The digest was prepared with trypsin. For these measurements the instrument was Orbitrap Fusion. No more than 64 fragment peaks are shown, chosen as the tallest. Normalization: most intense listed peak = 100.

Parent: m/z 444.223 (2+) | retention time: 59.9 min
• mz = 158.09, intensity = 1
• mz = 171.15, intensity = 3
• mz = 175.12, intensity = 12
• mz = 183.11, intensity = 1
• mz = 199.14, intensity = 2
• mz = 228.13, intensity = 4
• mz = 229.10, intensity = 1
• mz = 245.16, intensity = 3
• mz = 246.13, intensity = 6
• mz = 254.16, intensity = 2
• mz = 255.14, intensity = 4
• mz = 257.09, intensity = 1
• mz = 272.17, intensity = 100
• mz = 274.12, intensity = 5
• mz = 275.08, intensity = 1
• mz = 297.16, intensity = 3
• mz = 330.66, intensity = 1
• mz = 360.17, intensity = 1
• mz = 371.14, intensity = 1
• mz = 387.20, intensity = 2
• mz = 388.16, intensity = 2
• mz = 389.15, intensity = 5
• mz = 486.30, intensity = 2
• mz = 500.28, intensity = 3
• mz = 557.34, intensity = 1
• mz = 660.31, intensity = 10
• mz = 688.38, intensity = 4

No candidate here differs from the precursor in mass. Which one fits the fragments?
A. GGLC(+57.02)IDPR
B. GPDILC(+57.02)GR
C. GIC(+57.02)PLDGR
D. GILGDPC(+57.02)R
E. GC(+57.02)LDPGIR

(A)
In terms of matched b and y ions, the counts are 8 for A, 1 for B, 1 for C, 2 for D and 1 for E.

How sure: very high
What each peak is:
| m/z | ion |
|---|---|
| 158.09 | y1-NH3 |
| 175.12 | y1 |
| 228.13 | b3 |
| 246.13 | LC(+57.02)-CO internal |
| 254.16 | y2-H2O |
| 255.14 | y2-NH3 |
| 272.17 | y2 |
| 274.12 | LC(+57.02) internal |
| 330.66 | y5++ |
| 360.17 | a4 |
| 387.20 | y3 |
| 388.16 | b4 |
| 389.15 | C(+57.02)ID internal |
| 500.28 | y4 |
| 660.31 | y5 |